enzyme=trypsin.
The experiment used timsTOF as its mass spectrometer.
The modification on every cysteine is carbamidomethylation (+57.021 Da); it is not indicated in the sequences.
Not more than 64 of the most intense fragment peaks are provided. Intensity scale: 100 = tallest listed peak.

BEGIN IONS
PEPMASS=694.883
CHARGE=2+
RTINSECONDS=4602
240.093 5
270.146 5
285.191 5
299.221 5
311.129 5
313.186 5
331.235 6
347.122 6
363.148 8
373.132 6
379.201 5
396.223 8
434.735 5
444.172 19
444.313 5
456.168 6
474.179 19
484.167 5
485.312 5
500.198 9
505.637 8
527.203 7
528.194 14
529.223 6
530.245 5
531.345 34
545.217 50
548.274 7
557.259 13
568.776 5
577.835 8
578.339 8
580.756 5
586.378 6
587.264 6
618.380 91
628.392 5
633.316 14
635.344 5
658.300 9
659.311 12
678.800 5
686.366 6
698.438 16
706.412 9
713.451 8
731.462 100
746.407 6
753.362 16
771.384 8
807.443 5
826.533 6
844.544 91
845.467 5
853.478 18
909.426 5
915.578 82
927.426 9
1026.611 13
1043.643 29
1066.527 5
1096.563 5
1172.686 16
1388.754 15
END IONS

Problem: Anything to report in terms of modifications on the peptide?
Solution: None to report.

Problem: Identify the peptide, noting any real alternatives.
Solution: TDEQALLSSILAK (confidence 99%)

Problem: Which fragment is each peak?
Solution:
mz,ion
313.19,QAL internal
331.24,y3
373.13,DEQ internal
444.17,DEQA internal
444.31,y4
456.17,b4-H2O
474.18,b4
527.20,b5-H2O
528.19,b5-NH3
531.35,y5
545.22,b5
577.84,y11-H2O++
578.34,y11-NH3++
618.38,y6
635.34,y12-H2O++
658.30,b6
686.37,p-NH3++
713.45,y7-H2O
731.46,y7
753.36,b7-H2O
771.38,b7
826.53,y8-H2O
844.54,y8
915.58,y9
927.43,b9-H2O
1026.61,y10-NH3
1043.64,y10
1172.69,y11
1388.75,p

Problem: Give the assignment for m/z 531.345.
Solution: You are looking at y5 at m/z 531.345, which corresponds to the last 5 residues (SILAK), charge 1+.